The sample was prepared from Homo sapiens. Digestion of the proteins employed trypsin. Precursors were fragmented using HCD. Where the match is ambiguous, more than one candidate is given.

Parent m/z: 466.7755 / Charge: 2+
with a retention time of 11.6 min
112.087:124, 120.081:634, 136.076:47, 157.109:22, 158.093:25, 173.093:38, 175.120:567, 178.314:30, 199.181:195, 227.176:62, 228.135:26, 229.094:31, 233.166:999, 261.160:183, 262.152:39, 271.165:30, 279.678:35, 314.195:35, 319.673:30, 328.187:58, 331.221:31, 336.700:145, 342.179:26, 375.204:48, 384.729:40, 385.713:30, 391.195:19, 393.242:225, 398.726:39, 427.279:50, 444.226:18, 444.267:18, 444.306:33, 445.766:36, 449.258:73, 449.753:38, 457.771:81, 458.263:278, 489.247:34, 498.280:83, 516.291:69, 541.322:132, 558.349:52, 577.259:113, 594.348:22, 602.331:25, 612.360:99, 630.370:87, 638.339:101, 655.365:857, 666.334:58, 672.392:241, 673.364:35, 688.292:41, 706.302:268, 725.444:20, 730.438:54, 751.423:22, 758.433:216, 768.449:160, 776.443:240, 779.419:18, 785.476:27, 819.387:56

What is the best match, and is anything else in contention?
FINNLRR (confident, 99%)

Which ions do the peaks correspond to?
{"y1": 175.120, "y2": 331.221, "y3": 444.306, "y4": 558.349, "y4++": 279.678, "y5": 672.392, "y5++": 336.700, "y6": 785.476, "y6++": 393.242, "b2": 261.160, "b3": 375.204, "b4": 489.247, "b5": 602.331, "b6": 758.433, "y1-H2O": 157.109, "y1-NH3": 158.093, "y2-NH3": 314.195, "y3-NH3": 427.279, "y4-NH3": 541.322, "y4-NH3++": 271.165, "y5-NH3": 655.365, "y5-NH3++": 328.187, "y6-NH3": 768.449, "y6-NH3++": 384.729, "a2": 233.166, "a6": 730.438, "precursor-H2O++": 457.771, "precursor-NH3++": 458.263, "int. IN": 228.135, "int. NN": 229.094, "int. INN": 342.179, "int. NNLR": 498.280, "Imm-R-NH3": 112.087, "Imm-F": 120.081}

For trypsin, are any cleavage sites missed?
Missed cleavages: 1; C-terminal to R6.

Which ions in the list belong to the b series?
b2, b3, b4, b5 and b6.